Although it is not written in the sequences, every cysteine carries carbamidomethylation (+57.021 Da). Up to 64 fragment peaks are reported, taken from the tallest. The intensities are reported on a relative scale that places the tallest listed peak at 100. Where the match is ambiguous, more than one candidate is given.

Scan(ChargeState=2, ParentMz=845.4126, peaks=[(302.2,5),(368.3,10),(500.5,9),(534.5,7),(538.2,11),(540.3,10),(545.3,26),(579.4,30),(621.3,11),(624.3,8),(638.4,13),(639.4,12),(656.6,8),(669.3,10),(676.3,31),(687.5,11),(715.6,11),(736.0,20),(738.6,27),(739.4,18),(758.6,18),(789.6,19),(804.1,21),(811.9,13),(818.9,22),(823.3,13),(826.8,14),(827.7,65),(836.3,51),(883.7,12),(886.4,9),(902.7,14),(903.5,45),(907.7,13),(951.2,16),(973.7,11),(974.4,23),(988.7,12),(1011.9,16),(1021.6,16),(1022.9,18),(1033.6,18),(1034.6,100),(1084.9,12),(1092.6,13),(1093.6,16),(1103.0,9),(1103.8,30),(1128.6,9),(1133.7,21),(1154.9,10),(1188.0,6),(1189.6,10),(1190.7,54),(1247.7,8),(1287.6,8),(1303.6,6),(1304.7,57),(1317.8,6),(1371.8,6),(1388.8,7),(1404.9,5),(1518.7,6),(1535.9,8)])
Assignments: 302.2 is y_2; 545.3 is y_4; 676.3 is y_5; 789.6 is y_6; 903.5 is y_7; 1034.6 is y_8; 1133.7 is y_9; 1190.7 is y_10; 1304.7 is y_11; 500.5 is b_6; 656.6 is b_8; 1388.8 is b_14; 1535.9 is b_15; 886.4 is y_7-NH3; 1287.6 is y_11-NH3; 368.3 is b_5-H2O; 540.3 is b_7-NH3; 638.4 is b_8-H2O; 1128.6 is b_12-NH3; 1371.8 is b_14-NH3; 1518.7 is b_15-NH3; 836.3 is parent-H2O 2+
Putative peptide: AGGSINGVMNLMNEFK[Label:13C(6)15N(2)]
Confidence: firm
Could also be: n/a
Elemental formula: C65[13C]6H116N18[15N]2O23S2
Theoretical neutral mass: 1688.8106 Da
Precursor mass error: +0.1 ppm
Intensity explained: 44%
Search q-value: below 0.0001
From protein: Pur operon repressor (purR, A0A0H3KB19)
Protein's organism: Staphylococcus aureus
Order not fixed by the main ion series: A1-I5, N13-E14

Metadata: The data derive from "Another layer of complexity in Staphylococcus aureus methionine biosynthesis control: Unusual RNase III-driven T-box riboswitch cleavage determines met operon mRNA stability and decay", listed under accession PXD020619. Species of origin: Staphylococcus aureus subsp. aureus str. Newman. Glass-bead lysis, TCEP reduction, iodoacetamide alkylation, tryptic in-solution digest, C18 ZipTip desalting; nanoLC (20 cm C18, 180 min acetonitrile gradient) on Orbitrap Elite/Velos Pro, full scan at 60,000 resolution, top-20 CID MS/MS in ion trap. Sample details: strain: Newman; material: cells; medium: chemically defined medium without methionine; treatment: methionine addition after methionine deprivation; dose: 10 mM methionine. The peptides result from digestion with trypsin. Fragment m/z values are accurate only to about 0.5.